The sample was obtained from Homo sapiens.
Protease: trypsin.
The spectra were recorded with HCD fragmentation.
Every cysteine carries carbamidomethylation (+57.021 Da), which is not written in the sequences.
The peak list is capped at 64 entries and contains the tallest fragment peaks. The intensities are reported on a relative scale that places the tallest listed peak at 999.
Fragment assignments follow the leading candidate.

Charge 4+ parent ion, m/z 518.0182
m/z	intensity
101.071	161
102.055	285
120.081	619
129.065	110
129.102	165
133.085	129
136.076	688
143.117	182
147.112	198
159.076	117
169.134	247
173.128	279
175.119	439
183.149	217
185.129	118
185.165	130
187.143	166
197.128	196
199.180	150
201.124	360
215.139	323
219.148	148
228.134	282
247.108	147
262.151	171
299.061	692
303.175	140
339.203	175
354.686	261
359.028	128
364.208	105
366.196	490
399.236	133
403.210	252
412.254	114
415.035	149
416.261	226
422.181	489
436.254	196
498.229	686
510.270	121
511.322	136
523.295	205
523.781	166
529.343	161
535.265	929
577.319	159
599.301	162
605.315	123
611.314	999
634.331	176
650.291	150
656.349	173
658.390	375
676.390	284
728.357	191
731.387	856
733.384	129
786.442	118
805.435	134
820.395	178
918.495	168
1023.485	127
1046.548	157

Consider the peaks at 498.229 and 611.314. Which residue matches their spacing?
The two peaks differ by 113.085; this matches leucine or isoleucine (L/I), residue mass 113.084.

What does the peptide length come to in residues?
Residues: 17.

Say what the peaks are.
m/z 101.071: Imm-Q
m/z 102.055: a1
m/z 136.076: Imm-Y
m/z 169.134: internal PV-CO
m/z 175.119: y1
m/z 197.128: internal PV
m/z 262.151: y2
m/z 339.203: internal PIQ
m/z 354.686: b6++
m/z 366.196: y6++
m/z 403.210: b7++
m/z 422.181: y3
m/z 436.254: internal PPIQ
m/z 498.229: b4
m/z 523.781: b9++
m/z 535.265: y4
m/z 605.315: b10++
m/z 611.314: b5
m/z 634.331: y5
m/z 728.357: internal PPIQYE
m/z 731.387: y6
m/z 918.495: b8
m/z 1023.485: y8
m/z 1046.548: b9

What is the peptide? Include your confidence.
ERPDLPPIQYEPVLCSR [secure, 99%]

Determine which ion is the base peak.
m/z 611.314: b5, the first 5 residues (ERPDL), charge 1+.

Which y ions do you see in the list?
y1, y2, y3, y4, y5, y6 and y8.

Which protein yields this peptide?
Protein transport protein Sec23A (SEC23A, Q15436), residues 47 to 63.

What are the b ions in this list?
b4, b5, b6, b7, b8, b9 and b10.